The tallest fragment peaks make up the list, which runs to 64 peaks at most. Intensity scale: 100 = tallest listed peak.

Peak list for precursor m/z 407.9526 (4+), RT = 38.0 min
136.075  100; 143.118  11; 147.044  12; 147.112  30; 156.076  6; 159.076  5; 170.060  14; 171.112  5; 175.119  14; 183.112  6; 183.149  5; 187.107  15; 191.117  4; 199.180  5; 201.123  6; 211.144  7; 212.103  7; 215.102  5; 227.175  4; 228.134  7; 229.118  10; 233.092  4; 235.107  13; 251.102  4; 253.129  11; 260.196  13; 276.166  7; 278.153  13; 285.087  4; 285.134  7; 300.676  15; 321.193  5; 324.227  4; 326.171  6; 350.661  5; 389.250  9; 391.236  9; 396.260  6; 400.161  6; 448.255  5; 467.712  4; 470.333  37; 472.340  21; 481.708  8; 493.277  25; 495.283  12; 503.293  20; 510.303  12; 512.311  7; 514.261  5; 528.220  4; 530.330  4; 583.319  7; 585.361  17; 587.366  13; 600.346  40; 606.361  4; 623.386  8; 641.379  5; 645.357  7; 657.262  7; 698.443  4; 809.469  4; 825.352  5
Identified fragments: immonium Y at 136.08; y1 at 147.11; y2 at 278.15; y3 at 391.24; internal DFH at 400.16; y5^2 at 321.19; y5 at 641.38; internal DFHQ at 528.22; y7 at 809.47; a2 at 251.10
Rank 1: YDFHQEPAHILMK
Match confidence: fairly confident
Competing matches: none close
Modifications: none | Molecular formula: C75H109N19O20S | Calculated mass: 1627.7817 Da | Error: -0.2 ppm | Share of listed intensity explained: 26% | Bonds covered: 5 of 12 | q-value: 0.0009 | Precursor neutral mass: 1627.781 Da
Probably co-isolated: GGLDPLLK/2 at m/z 406.75, with b3 at 228.13; y2 at 260.20; y4 at 470.33; y5 at 585.36; y6 at 698.44

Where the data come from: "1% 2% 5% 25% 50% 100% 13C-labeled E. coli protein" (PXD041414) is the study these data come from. Organism: Escherichia coli. Sample details: material: cells; medium: M9 minimal medium with glucose; extract: TCA-acetone protein extract, FASP tryptic digest; treatment: 13C-glucose labelling; dose: 5% 13C atom abundance. Digestion protease: trypsin. These are HCD spectra acquired on Orbitrap Fusion.